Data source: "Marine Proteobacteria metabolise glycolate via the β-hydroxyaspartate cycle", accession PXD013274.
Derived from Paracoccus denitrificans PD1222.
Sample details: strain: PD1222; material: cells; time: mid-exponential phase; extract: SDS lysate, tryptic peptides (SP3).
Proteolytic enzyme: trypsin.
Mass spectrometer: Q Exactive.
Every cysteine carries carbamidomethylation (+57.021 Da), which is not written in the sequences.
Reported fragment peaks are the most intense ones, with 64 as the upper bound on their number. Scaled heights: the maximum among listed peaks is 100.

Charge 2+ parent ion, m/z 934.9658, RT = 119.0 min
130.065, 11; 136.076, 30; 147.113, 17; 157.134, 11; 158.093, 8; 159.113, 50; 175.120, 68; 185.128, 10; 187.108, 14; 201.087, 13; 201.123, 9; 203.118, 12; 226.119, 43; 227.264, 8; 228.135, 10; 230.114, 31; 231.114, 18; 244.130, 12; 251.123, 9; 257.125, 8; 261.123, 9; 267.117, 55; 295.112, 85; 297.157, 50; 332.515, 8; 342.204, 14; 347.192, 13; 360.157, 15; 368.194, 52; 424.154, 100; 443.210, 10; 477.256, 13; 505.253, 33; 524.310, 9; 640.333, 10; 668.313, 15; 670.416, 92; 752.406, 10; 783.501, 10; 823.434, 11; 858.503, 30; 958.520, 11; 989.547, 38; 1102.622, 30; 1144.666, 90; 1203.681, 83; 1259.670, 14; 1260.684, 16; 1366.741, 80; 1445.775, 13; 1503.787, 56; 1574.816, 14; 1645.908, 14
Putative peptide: M[+15.9949]FEWDPYTLPIIAEK [0.90]
Mods: oxidation on M1; Elemental formula: C89H129N17O25S; Mass error: +5.6 ppm; Share of listed intensity explained: 38%; Bond coverage: 8 of 14; Protein match: DNA-directed RNA polymerase subunit beta' (rpoC, A1B017); Neutral mass: 1867.917 Da; Order not fixed by the main ion series: M1-F2, W4-D5, Y7-T8, P10-I12, A13-E14
Peak identities:
424.15: b3
670.42: y6
1144.67: y10
295.11: b2
267.12: a2
136.08: immonium Y
231.11: b2-64
147.11: y1
360.16: b3-64
1574.82: y13
347.19: y3
1445.78: y12
783.50: y7
524.31: y9^2